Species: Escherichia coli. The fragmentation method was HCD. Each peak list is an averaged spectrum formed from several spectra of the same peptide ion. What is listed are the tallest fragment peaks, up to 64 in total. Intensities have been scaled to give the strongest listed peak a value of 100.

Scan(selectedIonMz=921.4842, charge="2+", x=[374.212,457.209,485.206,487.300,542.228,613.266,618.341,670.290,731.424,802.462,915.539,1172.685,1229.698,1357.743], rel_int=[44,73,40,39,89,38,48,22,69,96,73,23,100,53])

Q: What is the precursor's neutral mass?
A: Subtract 1.00728 from the m/z and multiply the result by 2: 1840.954 Da.

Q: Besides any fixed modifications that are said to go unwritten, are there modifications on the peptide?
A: Yes, it carries cyclised carbamidomethylation on C1.

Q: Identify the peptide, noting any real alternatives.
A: C[+39.9949]LDIGAGSGLLALMLAQR - 0.99

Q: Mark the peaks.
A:
1229.698,y12
802.462,y7
542.228,b5
457.209,a4
915.539,y8
731.424,y6
618.341,y5
374.212,y3
485.206,b4
487.300,y4
613.266,b6
1172.685,y11
670.290,b7

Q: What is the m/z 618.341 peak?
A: m/z 618.341 is y5: the last 5 residues (MLAQR), charge 1+.